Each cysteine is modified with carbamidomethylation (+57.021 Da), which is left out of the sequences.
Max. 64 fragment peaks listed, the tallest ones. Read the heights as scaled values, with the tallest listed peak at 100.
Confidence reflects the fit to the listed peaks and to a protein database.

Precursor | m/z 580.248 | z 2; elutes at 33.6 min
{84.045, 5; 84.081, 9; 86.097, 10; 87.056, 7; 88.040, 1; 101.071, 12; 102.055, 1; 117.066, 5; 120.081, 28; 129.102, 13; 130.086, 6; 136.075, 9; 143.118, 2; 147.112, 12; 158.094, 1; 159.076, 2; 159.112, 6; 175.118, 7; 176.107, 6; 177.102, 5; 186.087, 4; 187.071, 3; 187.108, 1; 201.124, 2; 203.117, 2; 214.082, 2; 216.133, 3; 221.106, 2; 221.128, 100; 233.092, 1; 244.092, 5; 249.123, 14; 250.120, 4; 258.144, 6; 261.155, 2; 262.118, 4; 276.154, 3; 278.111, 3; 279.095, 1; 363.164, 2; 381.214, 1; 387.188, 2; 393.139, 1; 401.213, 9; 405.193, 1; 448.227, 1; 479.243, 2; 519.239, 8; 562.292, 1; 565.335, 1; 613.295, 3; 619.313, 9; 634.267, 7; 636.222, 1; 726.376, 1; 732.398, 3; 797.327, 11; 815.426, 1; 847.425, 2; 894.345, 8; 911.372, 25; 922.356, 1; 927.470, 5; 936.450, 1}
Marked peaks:
147.11,y1
276.15,y2
405.19,y3
519.24,y4
634.27,y5
797.33,y6
911.37,y7
249.12,b2
363.16,b3
129.10,y1-H2O
130.09,y1-NH3
258.14,y2-H2O
387.19,y3-H2O
894.35,y7-NH3
221.13,a2
244.09,int NE
250.12,int NY-CO
262.12,int FN
278.11,int NY
279.10,int YD
393.14,int NYD
84.05,imm. E-H2O
84.08,imm. K-NH3
87.06,imm. N
88.04,imm. D
102.06,imm. E
120.08,imm. F
136.08,imm. Y
Assignment: TFNYDNEEK
P(correct): 99%
Theoretical neutral mass: 1158.4829 Da; Explained intensity: 71%; Bonds covered: 7 of 8; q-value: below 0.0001; Neutral mass: 1158.481 Da

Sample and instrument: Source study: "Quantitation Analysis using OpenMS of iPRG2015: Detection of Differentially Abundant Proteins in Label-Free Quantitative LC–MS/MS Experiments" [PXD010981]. The biological material was derived from Saccharomyces cerevisiae. The sample was digested using trypsin. Instrument: Q Exactive; fragmentation: HCD.